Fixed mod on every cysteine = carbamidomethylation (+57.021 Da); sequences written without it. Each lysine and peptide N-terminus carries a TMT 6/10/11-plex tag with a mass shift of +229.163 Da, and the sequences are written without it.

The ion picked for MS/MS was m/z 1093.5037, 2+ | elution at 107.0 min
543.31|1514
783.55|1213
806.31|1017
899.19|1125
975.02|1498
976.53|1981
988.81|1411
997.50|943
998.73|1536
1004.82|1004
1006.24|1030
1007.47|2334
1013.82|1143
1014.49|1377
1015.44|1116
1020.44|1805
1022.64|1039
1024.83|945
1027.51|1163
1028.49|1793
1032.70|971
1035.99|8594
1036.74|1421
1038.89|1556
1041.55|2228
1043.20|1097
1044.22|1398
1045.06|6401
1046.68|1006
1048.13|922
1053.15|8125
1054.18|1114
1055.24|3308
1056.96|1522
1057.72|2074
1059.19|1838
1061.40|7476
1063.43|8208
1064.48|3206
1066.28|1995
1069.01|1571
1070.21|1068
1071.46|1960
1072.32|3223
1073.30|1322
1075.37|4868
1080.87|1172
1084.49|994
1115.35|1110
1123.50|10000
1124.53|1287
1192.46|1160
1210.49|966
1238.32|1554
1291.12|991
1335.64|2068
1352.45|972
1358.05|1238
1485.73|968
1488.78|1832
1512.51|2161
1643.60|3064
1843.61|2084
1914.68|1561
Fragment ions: 1123.50: y(9) | 1035.99: b(15)²⁺ | 1063.43: b(7) | 1064.48: b(7) iso1 | 1643.60: y(13) | 1512.51: y(12) | 1843.61: y(15) | 976.53: y(8) | 1914.68: b(14) | 543.31: b(3) | 1124.53: y(9) iso1 | 1192.46: b(8)-H2O | 806.31: a(5) | 1084.49: precursor-H2O²⁺ | 1352.45: y(11) | 1485.73: b(10) | 1210.49: b(8)
First choice: ITVMCNDFFQGCPDRP [almost certain, 99%]
Mods: only the fixed ones | Elemental formula: C91[13C]4H145N24[15N]O28S3 | Monoisotopic mass: 2184.9958 Da | Precursor mass error: -1.3 ppm | Backbone bonds with an ion: 9 of 15 | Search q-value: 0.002 | Taxon: Homo sapiens | Neutral mass: 2184.993 Da | Order not shown by the fragments: T2-V3, N6-D7, F9-Q10, G11-D14

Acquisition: The origin of the sample is Homo sapiens. Conditions of this sample: fraction: 17. The sample was digested using trypsin. Fragmentation: CID; instrument: Orbitrap Fusion Lumos. Fragment masses are of low resolution, good to about 0.5 m/z.